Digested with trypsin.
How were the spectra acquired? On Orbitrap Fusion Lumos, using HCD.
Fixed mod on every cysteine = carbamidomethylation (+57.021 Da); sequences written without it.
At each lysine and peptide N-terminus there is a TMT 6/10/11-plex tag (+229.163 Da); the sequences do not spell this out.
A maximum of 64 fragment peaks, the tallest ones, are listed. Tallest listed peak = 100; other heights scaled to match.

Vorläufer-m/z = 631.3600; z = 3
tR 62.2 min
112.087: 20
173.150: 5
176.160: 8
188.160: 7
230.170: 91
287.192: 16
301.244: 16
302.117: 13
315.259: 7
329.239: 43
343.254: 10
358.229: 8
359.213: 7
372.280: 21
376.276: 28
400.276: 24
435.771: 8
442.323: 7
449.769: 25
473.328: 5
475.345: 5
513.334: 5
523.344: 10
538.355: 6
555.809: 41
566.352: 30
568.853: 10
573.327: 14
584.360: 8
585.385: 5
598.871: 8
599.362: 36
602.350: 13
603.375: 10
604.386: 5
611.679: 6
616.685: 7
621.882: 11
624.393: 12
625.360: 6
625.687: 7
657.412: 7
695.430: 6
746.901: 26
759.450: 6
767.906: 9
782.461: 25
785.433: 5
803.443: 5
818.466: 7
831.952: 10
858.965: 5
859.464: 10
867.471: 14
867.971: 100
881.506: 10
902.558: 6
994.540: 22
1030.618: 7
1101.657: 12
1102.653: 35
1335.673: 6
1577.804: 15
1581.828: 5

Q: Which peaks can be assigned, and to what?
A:
376.28  y1 +K
523.34  y2 +F
624.39  y3 +T
695.43  y4 +A
782.46  y5 +S
994.54  y7 +PD
746.90  y12²⁺
803.44  y13²⁺ +L
287.19  b1 +G
400.28  b2 +L
584.36  b4 +PS
449.77  b7²⁺ +TGR
555.81  b9²⁺ +PD
566.35  b4-H2O
881.51  b7-NH3
372.28  a2
625.36  parent-H2O³⁺
625.69  parent-NH3³⁺
112.09  imm(R-NH3)
230.17  intact tag

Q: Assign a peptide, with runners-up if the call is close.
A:
1. GLPSTGRPDSATFK, 0.99